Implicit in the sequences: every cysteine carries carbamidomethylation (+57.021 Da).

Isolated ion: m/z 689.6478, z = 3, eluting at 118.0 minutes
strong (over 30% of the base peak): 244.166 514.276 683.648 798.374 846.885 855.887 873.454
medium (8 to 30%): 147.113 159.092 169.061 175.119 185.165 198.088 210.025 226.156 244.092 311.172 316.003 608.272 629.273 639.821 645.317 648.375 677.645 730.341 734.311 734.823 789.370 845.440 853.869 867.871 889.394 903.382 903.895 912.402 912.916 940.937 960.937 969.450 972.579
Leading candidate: EGGLDGMEVGIWHGLYAPK, carrying a calcium ion in place of two protons (+37.947 Da) at an undetermined site, probability 0.40
Ions assigned: 147.113 y1; 244.166 y2; 648.375 y6; 798.374 y14²⁺; 855.887 y15²⁺; 940.937 y17²⁺; 969.450 y18²⁺; 244.092 b3; 226.156 y2-H2O; 789.370 y14-H2O²⁺; 846.885 y15-H2O²⁺; 960.937 y18-NH3²⁺; 169.061 b2-H2O; 867.871 b16-H2O²⁺; 903.382 b17-H2O²⁺; 683.648 p-H2O³⁺; 159.092 imm W

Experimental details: Digestion of the proteins employed trypsin. The experiment used Q Exactive as its mass spectrometer.